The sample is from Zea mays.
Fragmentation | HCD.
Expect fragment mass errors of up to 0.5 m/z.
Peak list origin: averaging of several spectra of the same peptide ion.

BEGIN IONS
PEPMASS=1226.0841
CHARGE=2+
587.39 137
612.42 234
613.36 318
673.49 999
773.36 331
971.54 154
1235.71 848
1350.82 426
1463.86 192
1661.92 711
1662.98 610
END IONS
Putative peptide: GTGTANQC(+57.02)PTIDGGVDSFPFKPGK (low)
Explained peaks: y6 = 673.49, y12 = 1235.71, y13 = 1350.82, y14 = 1463.86, y16 = 1661.92, b7-H2O = 612.42, b7-NH3 = 613.36, b8-NH3 = 773.36, b10-NH3 = 971.54, y16 iso1 = 1662.98